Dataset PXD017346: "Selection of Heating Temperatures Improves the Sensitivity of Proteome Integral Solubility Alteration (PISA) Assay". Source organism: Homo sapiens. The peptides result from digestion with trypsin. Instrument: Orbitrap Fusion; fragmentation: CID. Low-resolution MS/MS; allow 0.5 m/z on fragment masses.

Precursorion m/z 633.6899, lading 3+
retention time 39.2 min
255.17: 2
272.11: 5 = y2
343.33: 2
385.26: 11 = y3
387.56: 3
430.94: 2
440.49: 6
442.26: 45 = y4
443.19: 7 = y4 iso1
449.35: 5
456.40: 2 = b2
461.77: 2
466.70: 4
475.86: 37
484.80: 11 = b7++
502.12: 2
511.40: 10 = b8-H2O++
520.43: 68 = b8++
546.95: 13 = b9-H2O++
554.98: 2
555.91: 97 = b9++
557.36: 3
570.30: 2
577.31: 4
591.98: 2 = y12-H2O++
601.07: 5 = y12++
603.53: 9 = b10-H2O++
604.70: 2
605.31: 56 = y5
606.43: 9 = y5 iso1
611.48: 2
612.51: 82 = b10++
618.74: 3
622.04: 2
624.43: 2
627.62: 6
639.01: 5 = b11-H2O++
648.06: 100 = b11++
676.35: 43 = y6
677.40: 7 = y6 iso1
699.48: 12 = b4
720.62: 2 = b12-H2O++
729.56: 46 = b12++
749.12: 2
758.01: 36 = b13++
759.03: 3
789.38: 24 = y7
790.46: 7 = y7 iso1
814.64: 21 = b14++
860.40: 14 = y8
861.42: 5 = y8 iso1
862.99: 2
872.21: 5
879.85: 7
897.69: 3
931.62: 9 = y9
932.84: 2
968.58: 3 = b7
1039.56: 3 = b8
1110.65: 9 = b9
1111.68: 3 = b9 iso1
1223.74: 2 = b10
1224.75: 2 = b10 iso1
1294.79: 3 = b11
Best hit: (tmt)-IINEPTAAAIAYGLD(-h2o)R (90%)
Modified residues: a TMT 6/10/11-plex tag on the N-terminus and dehydration on D15
Molecular formula: C83[13C]4H140N21[15N]O25
Calculated mass: 1898.0465 Da
Backbone bonds with an ion: 10 of 15
Measured neutral mass: 1898.048 Da
Order not shown by the fragments: I1-I2, N3-E4, P5-A7, D15-R16